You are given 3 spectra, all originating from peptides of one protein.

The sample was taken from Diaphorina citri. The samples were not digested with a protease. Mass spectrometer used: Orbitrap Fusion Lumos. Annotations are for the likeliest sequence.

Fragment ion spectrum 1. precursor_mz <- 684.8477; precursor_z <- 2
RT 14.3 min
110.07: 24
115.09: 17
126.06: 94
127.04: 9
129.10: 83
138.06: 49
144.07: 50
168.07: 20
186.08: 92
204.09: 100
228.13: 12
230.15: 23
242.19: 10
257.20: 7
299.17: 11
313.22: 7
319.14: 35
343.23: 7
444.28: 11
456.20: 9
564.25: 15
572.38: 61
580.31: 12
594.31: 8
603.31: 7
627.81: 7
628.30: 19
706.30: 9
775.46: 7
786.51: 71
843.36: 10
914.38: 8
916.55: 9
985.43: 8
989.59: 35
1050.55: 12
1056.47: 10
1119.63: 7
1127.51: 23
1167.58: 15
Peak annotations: y2 +HY = 319.14, y3 +H = 456.20, y5 +SY = 706.30, y6 +H = 843.36, y8 +AA = 985.43, y9 +A = 1056.47, y10 +A = 1127.51, y10++ = 564.25, y11++ +K = 628.30, b2 +IK = 242.19, b3 +A = 313.22, b10 = 1050.55, b11++ +H = 594.31, imm(H) = 110.07
Candidate: IKAAAAHSYHHY (prob. 99%)

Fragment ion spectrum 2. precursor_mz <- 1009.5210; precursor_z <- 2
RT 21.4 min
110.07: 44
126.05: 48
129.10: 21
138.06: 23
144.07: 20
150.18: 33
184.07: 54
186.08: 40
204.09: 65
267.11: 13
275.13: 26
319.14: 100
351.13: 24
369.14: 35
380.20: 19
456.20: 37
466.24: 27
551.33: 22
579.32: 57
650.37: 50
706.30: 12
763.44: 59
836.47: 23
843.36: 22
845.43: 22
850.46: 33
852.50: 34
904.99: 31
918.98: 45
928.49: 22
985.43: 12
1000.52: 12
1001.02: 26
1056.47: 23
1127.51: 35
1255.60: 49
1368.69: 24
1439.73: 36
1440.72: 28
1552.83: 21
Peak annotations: y2 +HY = 319.14, y3 +H = 456.20, y5 +SY = 706.30, y6 +H = 843.36, y8 +AA = 985.43, y9 +A = 1056.47, y10 +A = 1127.51, y11 +K = 1255.60, y12 +I = 1368.69, y13 +A = 1439.73, y14 +L = 1552.83, y15++ +H = 845.43, b4 = 466.24, b5 +L = 579.32, b6 +A = 650.37, b7 +I = 763.44, b16++ = 850.46, b17++ +H = 918.98, a5 = 551.33, precursor-H2O++ = 1000.52, precursor-NH3++ = 1001.02, internal EH = 267.11, internal HH = 275.13, imm(H) = 110.07
Candidate: KAEHLAIKAAAAHSYHHY (prob. 99%)

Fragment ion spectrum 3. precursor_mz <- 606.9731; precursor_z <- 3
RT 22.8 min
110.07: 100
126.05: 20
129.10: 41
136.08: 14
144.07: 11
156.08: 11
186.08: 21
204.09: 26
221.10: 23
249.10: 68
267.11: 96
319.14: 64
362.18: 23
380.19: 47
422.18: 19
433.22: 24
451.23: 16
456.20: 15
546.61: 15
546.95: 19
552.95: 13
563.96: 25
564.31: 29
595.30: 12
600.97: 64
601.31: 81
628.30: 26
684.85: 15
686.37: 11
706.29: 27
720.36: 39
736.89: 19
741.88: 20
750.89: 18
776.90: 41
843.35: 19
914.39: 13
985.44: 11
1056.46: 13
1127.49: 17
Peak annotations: y2 +HY = 319.14, y3 +H = 456.20, y5 +SY = 706.29, y6 +H = 843.35, y6++ = 422.18, y7 +A = 914.39, y8 +A = 985.44, y9 +A = 1056.46, y10 +A = 1127.49, y11++ +K = 628.30, y12++ +I = 684.85, y13++ +A = 720.36, y14++ +L = 776.90, y15+++ +H = 563.96, b2 +EH = 267.11, b3 +L = 380.19, b4 +A = 451.23, b14++ = 750.89, b2-H2O = 249.10, b3-H2O = 362.18, b4-H2O = 433.22, b14-H2O++ = 741.88, precursor-H2O+++ = 600.97, imm(H) = 110.07, imm(Y) = 136.08, precursor-H2O+++ isotope = 601.31
Candidate: EHLAIKAAAAHSYHHY (prob. 99%)

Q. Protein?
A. Cuticle protein 65-like (LOC103514026, A0A1S3DAU1).

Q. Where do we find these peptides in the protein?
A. KAEHLAIKAAAAHSYHHY (191-208), EHLAIKAAAAHSYHHY (193-208), IKAAAAHSYHHY (197-208).

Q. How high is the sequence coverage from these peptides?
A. 9% coverage, from 18 of 208 residues.